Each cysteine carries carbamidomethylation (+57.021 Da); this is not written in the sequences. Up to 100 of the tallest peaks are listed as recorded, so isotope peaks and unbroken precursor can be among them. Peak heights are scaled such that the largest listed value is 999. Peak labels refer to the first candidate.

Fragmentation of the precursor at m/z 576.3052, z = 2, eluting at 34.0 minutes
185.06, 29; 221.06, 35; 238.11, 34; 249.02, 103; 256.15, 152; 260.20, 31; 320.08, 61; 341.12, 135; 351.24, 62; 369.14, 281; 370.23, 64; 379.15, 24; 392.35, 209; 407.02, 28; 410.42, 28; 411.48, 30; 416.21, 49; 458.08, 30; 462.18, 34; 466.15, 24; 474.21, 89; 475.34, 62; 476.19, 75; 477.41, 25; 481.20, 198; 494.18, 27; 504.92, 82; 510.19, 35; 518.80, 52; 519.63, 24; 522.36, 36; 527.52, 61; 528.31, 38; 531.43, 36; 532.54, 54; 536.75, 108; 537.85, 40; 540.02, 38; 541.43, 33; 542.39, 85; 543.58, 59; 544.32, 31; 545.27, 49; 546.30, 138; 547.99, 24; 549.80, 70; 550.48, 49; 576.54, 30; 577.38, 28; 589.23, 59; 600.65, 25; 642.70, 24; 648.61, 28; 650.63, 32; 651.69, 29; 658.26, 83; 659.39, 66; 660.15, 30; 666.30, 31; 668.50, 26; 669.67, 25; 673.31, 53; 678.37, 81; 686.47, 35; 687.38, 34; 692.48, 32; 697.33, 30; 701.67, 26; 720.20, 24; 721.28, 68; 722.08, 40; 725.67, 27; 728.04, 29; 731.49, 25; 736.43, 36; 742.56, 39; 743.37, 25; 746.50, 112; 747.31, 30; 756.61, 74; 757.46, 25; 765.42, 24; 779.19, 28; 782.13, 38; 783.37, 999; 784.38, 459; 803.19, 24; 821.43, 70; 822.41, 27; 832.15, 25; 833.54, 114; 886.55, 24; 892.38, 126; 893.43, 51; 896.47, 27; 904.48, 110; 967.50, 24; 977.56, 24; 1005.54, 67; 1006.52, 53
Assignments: 474.21 (y4+) | 589.23 (y5+ +D) | 783.37 (y7+ +PP) | 392.35 (y7++) | 896.47 (y8+ +L) | 967.50 (y9+ +A) | 185.06 (b2+ +SP) | 256.15 (b3+ +A) | 369.14 (b4+ +L) | 466.15 (b5+ +P) | 678.37 (b7+ +PD) | 977.56 (b10+ +PTT) | 765.42 (y7-H2O+) | 238.11 (b3-H2O+) | 351.24 (b4-H2O+) | 545.27 (b6-H2O+) | 546.30 (b6-NH3+) | 341.12 (a4+) | 370.23 (b4+ 13C) | 784.38 (y7+ 13C)
ID: SPALPPDPTTR (0.99)
Modifications: none; Molecular formula: C50H82N14O17; Mass error: -2.1 ppm; Explained intensity: 44%; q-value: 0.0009; Neutral mass: 1150.596 Da

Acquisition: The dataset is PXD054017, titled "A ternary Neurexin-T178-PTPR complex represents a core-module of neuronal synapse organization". Species listed for the study: Mus musculus and Rattus norvegicus. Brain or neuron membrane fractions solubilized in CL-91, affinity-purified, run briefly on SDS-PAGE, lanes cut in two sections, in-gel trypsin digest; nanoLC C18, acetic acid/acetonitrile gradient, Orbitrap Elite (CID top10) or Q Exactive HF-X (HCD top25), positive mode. Sample details: material: brain membrane fraction; treatment: affinity purification with anti-NRX1A; method: Orbitrap Elite, CID top10. Protein digestion was performed with trypsin. Fragmentation was carried out by CID. Fragments were measured at unit resolution, so match them within 0.5 m/z.